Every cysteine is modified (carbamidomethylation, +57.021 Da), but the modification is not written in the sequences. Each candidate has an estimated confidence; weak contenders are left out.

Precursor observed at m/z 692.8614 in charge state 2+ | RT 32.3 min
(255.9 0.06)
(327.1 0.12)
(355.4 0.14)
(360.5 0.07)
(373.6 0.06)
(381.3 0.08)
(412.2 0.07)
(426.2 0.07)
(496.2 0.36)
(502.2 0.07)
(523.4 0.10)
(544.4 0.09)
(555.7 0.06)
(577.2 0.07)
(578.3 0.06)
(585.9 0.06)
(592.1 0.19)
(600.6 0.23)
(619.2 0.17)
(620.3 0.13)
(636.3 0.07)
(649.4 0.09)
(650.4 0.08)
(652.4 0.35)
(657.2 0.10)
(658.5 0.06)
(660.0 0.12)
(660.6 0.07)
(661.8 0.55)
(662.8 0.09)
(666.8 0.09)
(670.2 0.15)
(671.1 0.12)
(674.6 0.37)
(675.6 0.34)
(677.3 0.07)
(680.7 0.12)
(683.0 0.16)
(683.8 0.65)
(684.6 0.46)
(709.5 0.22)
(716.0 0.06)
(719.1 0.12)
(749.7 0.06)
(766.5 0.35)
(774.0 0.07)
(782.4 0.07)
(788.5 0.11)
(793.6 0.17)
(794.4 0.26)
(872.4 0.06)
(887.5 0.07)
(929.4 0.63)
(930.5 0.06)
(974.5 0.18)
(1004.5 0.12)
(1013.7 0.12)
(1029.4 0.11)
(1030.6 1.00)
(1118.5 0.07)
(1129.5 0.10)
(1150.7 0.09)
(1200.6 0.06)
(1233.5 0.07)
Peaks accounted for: y6 2+ or a4 (327.1) | b4 (355.4) | y3 (381.3) | y4 (496.2) | y5-H2O (577.2) | b6 (619.2) | y12 2+ (636.3) | y6 (652.4) | prec-H2O 2+ (683.8) | y7 (766.5) | b9-NH3 (872.4) | y8 (929.4) | y8 iso1 (930.5) | b10 (1004.5) | y9 (1030.6) | b11 (1118.5) | y10 (1129.5) | y11 (1200.6)
Top hit: LAAVTYNGVDNNK[Label:13C(6)]
Est. probability: 99%
Modified residues: a heavy SILAC label on K13
Calculated mass: 1383.7090 Da
Bonds covered: 10 of 12
Protein match: Septin-7 (Septin7, O55131)
Neutral mass: 1383.708 Da

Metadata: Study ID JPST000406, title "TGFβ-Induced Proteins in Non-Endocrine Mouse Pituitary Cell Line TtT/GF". This sample is of Mus musculus origin. Sample conditions: strain: TtT/GF; material: cultured cells; silac mix: vehicle (light) and SB431542 TGFβ receptor I inhibitor (heavy); fraction: fraction 22. The digesting enzyme was trypsin. MS instrument: LTQ Orbitrap. MS2 resolution: low (0.5 m/z tolerance).